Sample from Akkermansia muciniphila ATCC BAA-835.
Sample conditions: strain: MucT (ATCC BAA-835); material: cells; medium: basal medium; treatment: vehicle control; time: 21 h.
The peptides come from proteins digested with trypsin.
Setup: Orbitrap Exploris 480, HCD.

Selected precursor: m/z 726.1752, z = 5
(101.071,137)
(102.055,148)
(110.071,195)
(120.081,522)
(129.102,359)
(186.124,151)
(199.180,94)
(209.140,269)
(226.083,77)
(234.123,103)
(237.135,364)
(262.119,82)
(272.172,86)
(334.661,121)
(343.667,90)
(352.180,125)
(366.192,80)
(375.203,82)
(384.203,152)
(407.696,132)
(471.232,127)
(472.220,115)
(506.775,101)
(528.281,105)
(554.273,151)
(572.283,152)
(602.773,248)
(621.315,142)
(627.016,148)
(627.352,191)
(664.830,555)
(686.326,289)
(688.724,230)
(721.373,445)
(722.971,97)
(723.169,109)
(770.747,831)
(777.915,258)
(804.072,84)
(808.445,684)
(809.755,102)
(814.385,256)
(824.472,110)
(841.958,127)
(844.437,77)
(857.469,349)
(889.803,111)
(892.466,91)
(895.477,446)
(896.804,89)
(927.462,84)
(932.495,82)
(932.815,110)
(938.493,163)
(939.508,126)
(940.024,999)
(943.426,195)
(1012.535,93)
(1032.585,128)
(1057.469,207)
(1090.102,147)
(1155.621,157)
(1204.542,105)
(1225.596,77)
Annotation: y2 +PR = 272.172, y3^2+ +V = 186.124, y8^2+ = 528.281, y10^2+ +GE = 621.315, y11^2+ +S = 664.830, y12^2+ +I = 721.373, y13^2+ +I = 777.915, y14^2+ +K = 841.958, y16^2+ +PV = 940.024, y16^3+ = 627.016, y18^2+ +GK = 1032.585, y18^3+ = 688.724, y19^2+ +D = 1090.102, y20^2+ +M = 1155.621, y20^3+ = 770.747, y21^3+ +L = 808.445, y22^3+ +F = 857.469, y23^3+ +N = 895.477, y24^3+ +E = 938.493, b2 +HV = 237.135, b3 +F = 384.203, b4 +S = 471.232, b5 +T = 572.283, b6 +N = 686.326, b6^2+ = 343.667, b7 +Q = 814.385, b7^2+ = 407.696, b8 +E = 943.426, b8^2+ = 472.220, b9 +N = 1057.469, b10 +F = 1204.542, b10^2+ = 602.773, b3-H2O = 366.192, b5-H2O = 554.273, b6-H2O^2+ = 334.661, a2 = 209.140, int(NF-CO) = 234.123, int(NF) = 262.119, int(NFL) = 375.203, immonium Q = 101.071, immonium E = 102.055, immonium H = 110.071, immonium F = 120.081, y16^3+ 13C = 627.352
Best match: HVFSTNQENFLMDGKPVKIISGEMHYPRVPR
Reliability: 99%
Close rivals: none in contention
Modifications: none
Elemental formula: C162H252N46O45S2
Theoretical neutral mass: 3625.8286 Da
Mass error: +3.0 ppm
From protein: Beta-galactosidase (Amuc_1686, B2UM60)
Measured neutral mass: 3625.840 Da